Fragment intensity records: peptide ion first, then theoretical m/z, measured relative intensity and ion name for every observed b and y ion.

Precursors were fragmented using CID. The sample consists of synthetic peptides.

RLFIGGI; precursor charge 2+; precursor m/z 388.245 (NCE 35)
132.102   23 <y1> / 189.123   31 <y2> / 246.145   44 <y3> / 270.192   6 <b2> / 294.187   2 <b5^2> / 322.698   9 <b6^2> / 359.229   35 <y4> / 417.261   26 <b3> /
506.297   9 <y5> / 530.345   82 <b4> / 587.366   58 <b5> / 619.381   3 <y6> / 644.388   100 <b6>

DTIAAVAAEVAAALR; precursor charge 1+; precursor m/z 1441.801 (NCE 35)
600.383   7 <y6> / 642.346   2 <b7> / 713.383   2 <b8> / 842.425   3 <b9> / 871.500   2 <y9> / 941.494   3 <b10> / 970.568   2 <y10> / 1012.531   3 <b11> /
1041.605   3 <y11> / 1083.568   2 <b12> / 1112.642   2 <y12> / 1154.605   2 <b13> / 1225.726   3 <y13> / 1326.774   100 <y14>

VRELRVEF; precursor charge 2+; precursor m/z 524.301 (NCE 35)
166.086   18 <y1> / 256.177   5 <b2> / 295.129   2 <y2> / 327.706   27 <b5^2> / 377.240   16 <b6^2> / 385.219   23 <b3> / 396.716   5 <y6^2> / 441.761   100 <b7^2> /
474.767   16 <y7^2> / 498.303   14 <b4> / 550.298   9 <y4> / 654.405   9 <b5> / 663.382   36 <y5> / 753.473   2 <b6> / 792.425   39 <y6> / 882.516   7 <b7>

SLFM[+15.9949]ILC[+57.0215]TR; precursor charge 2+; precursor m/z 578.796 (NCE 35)
175.119   2 <y1> / 201.123   4 <b2> / 276.167   9 <y2> / 348.192   7 <b3> / 405.204   1 <y6^2> / 436.197   55 <y3> / 478.738   100 <y7^2> / 495.227   13 <b4> /
535.280   2 <y8^2> / 549.281   38 <y4> / 608.311   19 <b5> / 662.365   22 <y5> / 721.395   27 <b6> / 809.401   18 <y6> / 881.426   7 <b7> / 956.469   12 <y7> /
982.474   4 <b8>

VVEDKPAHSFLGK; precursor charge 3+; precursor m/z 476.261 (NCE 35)
199.144   9 <b2> / 344.692   1 <y6^2> / 428.737   2 <y8^2> / 438.732   2 <b8^2> / 443.214   10 <b4> / 464.287   2 <y4> / 492.785   9 <y9^2> / 550.298   11 <y10^2> /
551.319   5 <y5> / 614.820   100 <y11^2> / 640.835   1 <b12^2> / 664.354   11 <y12^2> / 856.468   3 <y8>

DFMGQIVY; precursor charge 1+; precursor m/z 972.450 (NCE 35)
394.234   2 <y3> / 451.165   2 <b4> / 579.314   11 <y5> / 692.307   52 <b6> / 710.354   5 <y6> / 791.376   100 <b7>

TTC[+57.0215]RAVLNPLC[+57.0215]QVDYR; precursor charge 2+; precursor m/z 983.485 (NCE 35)
338.182   58 <y2> / 519.234   4 <b4> / 680.336   1 <y5> / 689.340   2 <b6> / 757.384   1 <b13^2> / 802.424   7 <b7> / 840.367   3 <y6> / 882.438   3 <y14^2> /
896.429   2 <b15^2> / 916.467   15 <b8> / 932.961   2 <y15^2> / 953.451   11 <y7> / 1050.504   14 <y8> / 1126.604   4 <b10> / 1164.547   7 <y9> / 1277.631   6 <y10> /
1286.634   2 <b11> / 1376.699   5 <y11> / 1414.693   2 <b12> / 1447.736   7 <y12> / 1513.761   4 <b13> / 1628.788   100 <b14> / 1791.852   2 <b15>

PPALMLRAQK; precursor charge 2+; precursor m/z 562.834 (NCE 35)
195.113   1 <b2> / 266.150   4 <b3> / 346.208   2 <y3> / 373.721   1 <y6^2> / 379.234   6 <b4> / 425.752   1 <b8^2> / 430.263   4 <y7^2> / 465.781   7 <y8^2> /
489.781   18 <b9^2> / 502.310   5 <y4> / 510.274   5 <b5> / 514.308   100 <y9^2> / 615.394   8 <y5> / 623.359   2 <b6> / 746.434   13 <y6> / 779.460   4 <b7> /
850.497   2 <b8> / 859.518   10 <y7> / 930.555   12 <y8> / 978.555   6 <b9> / 1027.608   12 <y9>

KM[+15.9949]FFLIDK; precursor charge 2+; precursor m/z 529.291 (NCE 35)
244.658   7 <y4^2> / 262.140   40 <y2> / 276.138   7 <b2> / 375.224   17 <y3> / 423.206   3 <b3> / 456.238   7 <b7^2> / 465.244   7 <y7^2> / 488.308   73 <y4> /
570.274   3 <b4> / 635.376   13 <y5> / 683.359   20 <b5> / 782.445   67 <y6> / 796.443   47 <b6> / 911.470   43 <b7> / 929.480   100 <y7>

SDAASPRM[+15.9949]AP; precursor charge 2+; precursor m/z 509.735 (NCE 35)
187.108   4 <y2> / 203.066   9 <b2> / 274.103   30 <b3> / 334.143   2 <y3> / 337.668   7 <y6^2> / 343.167   7 <b7^2> / 345.140   28 <b4> / 373.187   4 <y7^2> /
408.705   23 <y8^2> / 416.685   21 <b8^2> / 432.173   44 <b5> / 466.219   9 <y9^2> / 490.244   9 <y4> / 529.225   4 <b6> / 587.297   100 <y5> / 674.329   74 <y6> /
745.366   25 <y7> / 816.403   9 <y8>

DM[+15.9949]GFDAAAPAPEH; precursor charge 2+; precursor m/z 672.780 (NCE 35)
263.070   3 <b2> / 285.119   1 <y2> / 320.091   2 <b3> / 382.172   26 <y3> / 439.704   3 <y9^2> / 453.209   3 <y4> / 467.159   8 <b4> / 513.238   3 <y10^2> /
550.262   100 <y5> / 582.186   10 <b5> / 615.266   37 <y12^2> / 621.299   57 <y6> / 653.224   11 <b6> / 692.336   21 <y7> / 724.261   15 <b7> / 763.373   15 <y8> /
795.298   48 <b8> / 878.400   25 <y9> / 892.351   4 <b9> / 963.388   20 <b10> / 1025.469   5 <y10> / 1082.490   15 <y11> / 1189.483   3 <b12>

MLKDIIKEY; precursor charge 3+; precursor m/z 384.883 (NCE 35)
182.081   5 <y1> / 245.132   8 <b2> / 276.655   9 <y4^2> / 301.173   5 <b5^2> / 333.197   3 <y5^2> / 357.715   5 <b6^2> / 373.227   3 <b3> / 439.219   29 <y3> /
454.758   21 <y7^2> / 486.283   13 <b8^2> / 488.254   8 <b4> / 511.300   100 <y8^2> / 552.303   19 <y4> / 601.338   12 <b5> / 665.387   1 <y5> / 780.414   3 <y6>

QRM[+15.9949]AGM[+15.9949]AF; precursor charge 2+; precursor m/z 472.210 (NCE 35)
166.086   24 <y1> / 237.123   29 <y2> / 285.167   4 <b2> / 354.152   21 <b6^2> / 384.159   4 <y3> / 389.670   100 <b7^2> / 432.202   7 <b3> / 441.180   23 <y4> /
503.239   8 <b4> / 512.217   2 <y5> / 560.261   4 <b5> / 659.253   5 <y6> / 707.296   28 <b6> / 778.333   11 <b7>